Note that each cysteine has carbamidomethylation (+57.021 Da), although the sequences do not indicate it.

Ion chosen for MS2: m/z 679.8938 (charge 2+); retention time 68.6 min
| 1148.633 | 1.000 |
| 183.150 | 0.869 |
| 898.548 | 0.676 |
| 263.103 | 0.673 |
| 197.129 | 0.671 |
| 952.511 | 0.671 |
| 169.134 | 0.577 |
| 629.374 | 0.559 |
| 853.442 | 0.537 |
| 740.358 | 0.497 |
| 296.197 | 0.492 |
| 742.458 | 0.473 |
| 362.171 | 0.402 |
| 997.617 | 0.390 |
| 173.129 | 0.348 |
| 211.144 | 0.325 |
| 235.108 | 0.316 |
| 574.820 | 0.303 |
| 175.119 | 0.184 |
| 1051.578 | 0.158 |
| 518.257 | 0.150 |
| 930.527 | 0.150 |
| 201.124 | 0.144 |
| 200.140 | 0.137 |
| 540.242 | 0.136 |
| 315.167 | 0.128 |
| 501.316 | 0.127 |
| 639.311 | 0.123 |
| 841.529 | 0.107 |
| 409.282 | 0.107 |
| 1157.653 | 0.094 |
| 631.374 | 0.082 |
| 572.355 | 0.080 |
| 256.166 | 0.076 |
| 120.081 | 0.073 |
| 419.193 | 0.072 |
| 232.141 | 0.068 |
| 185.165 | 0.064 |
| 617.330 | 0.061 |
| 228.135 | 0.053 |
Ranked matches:
1. DFVVGVLGAGVLGR - firm, 99%
Mods: none
Molecular formula: C62H103N17O17
Calculated monoisotopic mass: 1357.7718 Da
Mass error: +0.9 ppm
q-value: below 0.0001
Fragment matches: 120.081 (imm. F); 175.119 (y1); 228.135 (int AGV); 232.141 (y2); 235.108 (a2); 256.166 (int VVG); 263.103 (b2); 362.171 (b3); 501.316 (y5); 518.257 (b5); 572.355 (y6); 617.330 (b6); 629.374 (y7); 742.458 (y8); 841.529 (y9); 898.548 (y10); 997.617 (y11)
Probable second peptide in the scan: TVNIDALINSLGK (2+, m/z 679.39): 201.124 (b2); 315.167 (b3); 631.374 (y6); 930.527 (y9); 1157.653 (y11)

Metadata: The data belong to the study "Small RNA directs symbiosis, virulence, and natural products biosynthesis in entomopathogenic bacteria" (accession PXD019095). The sample comes from Photorhabdus laumondii. Digest: trypsin. Tandem mass spectra were obtained on Q Exactive.